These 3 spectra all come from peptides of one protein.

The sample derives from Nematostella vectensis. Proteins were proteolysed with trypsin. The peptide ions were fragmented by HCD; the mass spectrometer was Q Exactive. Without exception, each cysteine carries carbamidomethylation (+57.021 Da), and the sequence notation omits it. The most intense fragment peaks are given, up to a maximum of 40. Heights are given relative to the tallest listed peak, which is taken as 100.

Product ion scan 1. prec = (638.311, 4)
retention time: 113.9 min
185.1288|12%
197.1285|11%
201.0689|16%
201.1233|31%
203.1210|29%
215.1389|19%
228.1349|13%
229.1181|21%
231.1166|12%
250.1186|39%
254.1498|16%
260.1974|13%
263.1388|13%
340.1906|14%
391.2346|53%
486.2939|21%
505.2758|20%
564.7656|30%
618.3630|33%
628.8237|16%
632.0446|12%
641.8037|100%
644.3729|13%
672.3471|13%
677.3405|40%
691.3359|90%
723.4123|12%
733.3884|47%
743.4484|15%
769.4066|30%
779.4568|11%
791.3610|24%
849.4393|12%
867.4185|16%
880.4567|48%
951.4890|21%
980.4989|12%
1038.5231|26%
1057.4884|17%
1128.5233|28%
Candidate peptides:
1. FDCVHRLEAPGVMSAFDLNPFK [confident]
Identified fragments:
641.80 b11++
691.34 b12++
391.23 y3
880.46 y7
733.39 y6
618.36 y5
201.12 int. DL-CO
564.77 b9++
203.12 int. VM-CO
1128.52 b9
1038.52 y9
791.36 b14-H2O++
951.49 y8
229.12 int. DL
505.28 y4
1057.49 b8
254.15 int. PGV
228.13 int. LN
231.12 int. VM

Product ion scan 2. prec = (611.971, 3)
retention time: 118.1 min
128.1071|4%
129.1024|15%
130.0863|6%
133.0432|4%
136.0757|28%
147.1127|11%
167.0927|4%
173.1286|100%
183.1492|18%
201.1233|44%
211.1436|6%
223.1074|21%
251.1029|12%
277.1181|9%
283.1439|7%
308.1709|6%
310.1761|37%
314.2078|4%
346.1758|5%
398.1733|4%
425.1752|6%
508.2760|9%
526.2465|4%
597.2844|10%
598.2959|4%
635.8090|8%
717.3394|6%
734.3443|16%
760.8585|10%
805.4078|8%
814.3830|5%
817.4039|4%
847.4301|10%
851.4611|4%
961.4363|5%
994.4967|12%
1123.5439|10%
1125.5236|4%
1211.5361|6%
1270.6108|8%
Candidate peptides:
1. SLISYFEFLHATDYK [confident]
Identified fragments:
173.13 a2
201.12 b2
310.18 y2
136.08 imm(Y)
223.11 int. SY-CO
734.34 y6
129.10 y1-H2O
251.10 int. SY
994.50 y8
147.11 y1
760.86 y12++
847.43 y7
597.28 y5
1123.54 y9
277.12 int. FE
1270.61 y10
635.81 y10++
717.34 y11++
425.18 int. HATD
130.09 y1-NH3
817.40 y13++
398.17 int. SYF
526.25 y4
314.21 b3

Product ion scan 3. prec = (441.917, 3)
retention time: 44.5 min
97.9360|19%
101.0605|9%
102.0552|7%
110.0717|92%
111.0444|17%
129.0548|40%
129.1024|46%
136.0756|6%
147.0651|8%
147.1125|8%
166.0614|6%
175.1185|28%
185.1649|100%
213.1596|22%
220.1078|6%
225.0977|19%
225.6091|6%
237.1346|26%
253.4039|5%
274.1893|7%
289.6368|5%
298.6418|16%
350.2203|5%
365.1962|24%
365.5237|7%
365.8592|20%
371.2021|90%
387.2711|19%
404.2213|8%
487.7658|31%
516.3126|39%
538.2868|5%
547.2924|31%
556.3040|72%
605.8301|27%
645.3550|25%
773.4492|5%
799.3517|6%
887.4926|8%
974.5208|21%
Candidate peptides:
1. IVHSNKEELVR [confident]
Identified fragments:
185.16 a2
110.07 imm(H)
371.20 y9+++
516.31 y4
487.77 y8++
547.29 y9-H2O++
175.12 y1
605.83 y10++
237.13 int. VH
645.36 y5
213.16 b2
974.52 y8
225.10 int. HS
387.27 y3
404.22 y10+++
887.49 y7
102.06 imm(E)
274.19 y2
350.22 b3
773.45 y6

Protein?
Acetylserotonin O-methyltransferase (NEMVEDRAFT_v1g191334, A7SMH0).

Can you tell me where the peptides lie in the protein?
SLISYFEFLHATDYK (104-118), IVHSNKEELVR (148-158), FDCVHRLEAPGVMSAFDLNPFK (163-184).

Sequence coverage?
The sequence coverage is 48 of 358 residues, equal to 13%.